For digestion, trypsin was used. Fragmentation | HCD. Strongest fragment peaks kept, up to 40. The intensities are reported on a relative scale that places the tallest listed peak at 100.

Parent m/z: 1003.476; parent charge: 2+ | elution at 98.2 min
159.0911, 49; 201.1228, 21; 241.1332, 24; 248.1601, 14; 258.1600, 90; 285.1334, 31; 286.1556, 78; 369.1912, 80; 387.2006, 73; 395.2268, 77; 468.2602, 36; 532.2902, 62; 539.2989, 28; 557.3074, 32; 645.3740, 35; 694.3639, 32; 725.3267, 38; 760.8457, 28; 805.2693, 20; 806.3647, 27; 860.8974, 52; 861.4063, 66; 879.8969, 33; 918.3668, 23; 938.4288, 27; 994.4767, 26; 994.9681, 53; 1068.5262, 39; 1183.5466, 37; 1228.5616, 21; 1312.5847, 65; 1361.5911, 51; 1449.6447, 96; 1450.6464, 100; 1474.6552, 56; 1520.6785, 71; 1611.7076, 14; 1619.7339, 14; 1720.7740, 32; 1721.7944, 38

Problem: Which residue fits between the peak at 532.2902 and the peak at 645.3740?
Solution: The spacing of 113.0838 matches leucine or isoleucine (L/I), whose residue mass is 113.0841.

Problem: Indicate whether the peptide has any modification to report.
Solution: No, nothing to report.

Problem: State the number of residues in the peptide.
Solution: It contains 16 residues.

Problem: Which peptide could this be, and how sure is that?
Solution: WVTVAHEDYMELHFTK (very high, 98%)

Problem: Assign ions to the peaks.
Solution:
y(11) iso1: 1450.6464
y(11): 1449.6447
a(2): 258.1600
b(3)-18: 369.1912
b(2): 286.1556
y(3): 395.2268
b(3): 387.2006
y(12): 1520.6785
y(14)(2+) iso1: 861.4063
y(10): 1312.5847
y(4): 532.2902
b(12): 1474.6552
parent-17(2+): 994.9681
y(14)(2+): 860.8974
b(11): 1361.5911
imm W: 159.0911
y(8): 1068.5262
y(11)(2+): 725.3267
y(9): 1183.5466
b(4)-18: 468.2602
y(5): 645.3740
b(14)(2+): 879.8969
b(6): 694.3639
b(5): 557.3074
y(14): 1720.7740
int HF: 285.1334
b(5)-18: 539.2989
y(12)(2+): 760.8457
b(8): 938.4288
b(13)(2+): 806.3647
parent-18(2+): 994.4767
int VT: 201.1228
b(13): 1611.7076
y(2): 248.1601
y(13): 1619.7339

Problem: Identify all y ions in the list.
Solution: y2, y3, y4, y5, y8, y9, y10, y11, y12, y13 and y14.

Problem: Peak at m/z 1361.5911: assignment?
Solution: The peak at m/z 1361.5911 comes from b(11), that is, the first 11 residues (WVTVAHEDYME), charge 1+.

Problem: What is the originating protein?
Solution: THO complex subunit 5 (THOC5, Q13769), residues 522 to 537.

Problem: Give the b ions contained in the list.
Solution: b2, b3, b5, b6, b8, b11, b12, b13 and b14.